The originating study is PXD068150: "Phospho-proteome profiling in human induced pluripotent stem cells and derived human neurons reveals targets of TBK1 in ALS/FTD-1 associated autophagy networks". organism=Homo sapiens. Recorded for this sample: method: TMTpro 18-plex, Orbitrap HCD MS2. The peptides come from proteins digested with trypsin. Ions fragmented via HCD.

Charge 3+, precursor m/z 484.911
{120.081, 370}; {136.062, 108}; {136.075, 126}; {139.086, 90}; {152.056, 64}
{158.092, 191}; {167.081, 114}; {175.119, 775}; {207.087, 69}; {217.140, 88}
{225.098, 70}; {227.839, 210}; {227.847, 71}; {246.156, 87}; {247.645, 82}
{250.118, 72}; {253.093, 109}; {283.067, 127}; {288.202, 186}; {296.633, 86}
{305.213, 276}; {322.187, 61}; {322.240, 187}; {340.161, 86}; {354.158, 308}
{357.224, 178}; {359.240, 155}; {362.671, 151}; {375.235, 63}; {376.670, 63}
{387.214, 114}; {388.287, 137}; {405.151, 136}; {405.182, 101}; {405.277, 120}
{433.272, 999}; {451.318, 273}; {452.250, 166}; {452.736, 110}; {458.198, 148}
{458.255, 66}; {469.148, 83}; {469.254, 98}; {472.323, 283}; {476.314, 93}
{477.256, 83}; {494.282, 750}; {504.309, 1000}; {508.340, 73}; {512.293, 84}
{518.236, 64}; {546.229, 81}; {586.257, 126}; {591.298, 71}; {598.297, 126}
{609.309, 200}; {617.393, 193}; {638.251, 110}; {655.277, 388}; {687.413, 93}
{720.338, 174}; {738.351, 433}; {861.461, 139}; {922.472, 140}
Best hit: [+304.2071]-QALEDHS[+79.9663]IR (confident, 99%)
Mods: a TMTpro tag on the N-terminus and phosphorylation on S7
Theoretical neutral mass: 1451.7094 Da
Intensity explained: 52%
Source protein: Kinesin-like protein KIF14 (KIF14, Q15058)
Neutral mass: 1451.711 Da
Fragment annotation: 504.309 = b2; 433.272 = b1; 175.119 = y1; 494.282 = y4-H3PO4; 738.351 = y6-H3PO4; 305.213 = cleaved tag; 609.309 = y5-H3PO4; 617.393 = b3; 158.092 = y1-NH3; 288.202 = y2; 357.224 = y3-H3PO4; 452.250 = prec-H3PO4^3+; 922.472 = y8-H3PO4; 861.461 = b5; 405.277 = a1; 253.093 = int. DH; 476.314 = a2; 296.633 = y4^2+; 247.645 = y4-H3PO4^2+; 225.098 = int. DH-CO